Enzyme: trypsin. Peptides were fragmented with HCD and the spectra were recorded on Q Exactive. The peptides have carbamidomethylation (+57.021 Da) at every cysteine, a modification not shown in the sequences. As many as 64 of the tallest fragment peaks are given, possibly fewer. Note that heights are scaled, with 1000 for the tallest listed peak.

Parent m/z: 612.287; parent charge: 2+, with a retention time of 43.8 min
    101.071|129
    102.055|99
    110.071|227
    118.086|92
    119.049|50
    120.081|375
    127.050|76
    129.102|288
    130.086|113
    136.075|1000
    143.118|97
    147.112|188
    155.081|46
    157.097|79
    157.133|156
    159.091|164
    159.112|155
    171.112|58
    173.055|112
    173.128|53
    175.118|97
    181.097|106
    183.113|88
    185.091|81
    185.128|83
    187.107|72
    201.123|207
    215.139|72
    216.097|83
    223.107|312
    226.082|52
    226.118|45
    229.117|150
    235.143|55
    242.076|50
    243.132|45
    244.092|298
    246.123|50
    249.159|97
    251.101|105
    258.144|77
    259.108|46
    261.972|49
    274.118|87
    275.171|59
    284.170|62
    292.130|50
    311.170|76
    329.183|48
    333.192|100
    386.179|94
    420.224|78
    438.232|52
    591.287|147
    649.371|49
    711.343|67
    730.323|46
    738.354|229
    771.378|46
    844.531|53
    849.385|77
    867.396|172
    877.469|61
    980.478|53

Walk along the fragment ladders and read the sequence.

Neutral precursor mass: 1222.559 Da, from m/z 612.287 at charge 2+.

Stepping through the y ions from the C-terminus, beginning from water plus a proton (19.018):
y1 147.112: +128.094 = K
y2 333.192: +186.080 = W
y3 420.224: +87.032 = S
y5 591.287: +171.063 = perhaps G + N (order unknown)
y6 738.354: +147.067 = F
y7 867.396: +129.042 = E
y8 980.478: +113.082 = L/I
The gap from the last y ion to the whole peptide (MH+) is 243.09, which corresponds to perhaps D + Q, or E + N, or G + W (order unknown)

b fragments, read from the N-terminus, starting with one proton (1.007):
b2 173.055: +172.048 = perhaps D + G (order unknown)
b3 244.092: +71.037 = A

From these steps alone: [172.048]ALEF[171.063]SWK. L stands for leucine or isoleucine, which have the same mass.

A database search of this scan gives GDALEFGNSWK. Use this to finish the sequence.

GD accounts for the 172.048 gap (calc. 172.048).
GN accounts for the 171.063 gap (calc. 171.064).
Total: 1222.562 Da calculated, 1222.559 Da from the precursor.

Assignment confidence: firm
Peak annotations: 120.081 [imm. F]; 244.092 [b3]; 129.102 [y1-H2O]; 738.354 [y6]; 147.112 [y1]; 867.396 [y7]; 159.091 [imm. W]; 591.287 [y5]; 130.086 [y1-NH3]; 173.055 [b2]; 333.192 [y2]; 102.055 [imm. E]; 216.097 [a3]; 420.224 [y3]; 849.385 [y7-H2O]; 980.478 [y8]; 226.082 [b3-H2O]